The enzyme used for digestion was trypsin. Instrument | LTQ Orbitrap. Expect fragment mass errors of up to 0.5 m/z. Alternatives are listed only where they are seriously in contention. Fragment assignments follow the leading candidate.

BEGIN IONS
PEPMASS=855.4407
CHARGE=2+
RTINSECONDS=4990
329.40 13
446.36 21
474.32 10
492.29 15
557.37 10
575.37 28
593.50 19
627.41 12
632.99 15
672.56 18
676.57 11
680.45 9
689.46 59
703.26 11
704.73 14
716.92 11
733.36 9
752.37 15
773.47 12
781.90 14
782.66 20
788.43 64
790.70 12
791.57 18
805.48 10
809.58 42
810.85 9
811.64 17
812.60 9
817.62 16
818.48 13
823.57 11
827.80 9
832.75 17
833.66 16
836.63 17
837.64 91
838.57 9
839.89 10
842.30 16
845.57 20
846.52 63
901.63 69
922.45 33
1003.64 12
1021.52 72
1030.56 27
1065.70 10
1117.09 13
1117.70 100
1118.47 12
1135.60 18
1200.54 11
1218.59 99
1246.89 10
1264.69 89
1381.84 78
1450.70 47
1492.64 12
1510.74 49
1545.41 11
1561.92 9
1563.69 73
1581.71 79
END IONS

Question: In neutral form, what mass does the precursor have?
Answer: The value is 1708.867 Da, the product of (m/z − 1.00728) and 2.

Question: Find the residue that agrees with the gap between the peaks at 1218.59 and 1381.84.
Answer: Between the peaks lies a gap of 163.25, matching tyrosine (Y), for which the residue mass is 163.06.

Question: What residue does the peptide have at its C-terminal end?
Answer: Lysine, i.e. K.

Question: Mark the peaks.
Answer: y3 446.36 | y4 575.37 | y5 689.46 | y6 788.43 | y7 901.63 | y8 1030.56 | y9 1117.70 | y10 1218.59 | y11 1381.84 | y12 1510.74 | y13 1581.71 | b3 329.40 | b4 492.29 | b5 593.50 | b6 680.45 | b7 809.58 | b8 922.45 | b9 1021.52 | b10 1135.60 | b11 1264.69 | b11(2+) 632.99 | b12 1450.70 | b13 1563.69 | y4-18 557.37 | b4-18 474.32 | b9-18 1003.64 | b13(2+) or y13-18(2+) 782.66 | y13(2+) or b7-18 791.57 | parent-18(2+) 846.52

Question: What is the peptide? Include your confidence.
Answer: {"KAEYTSELVNEWIK": "99%"}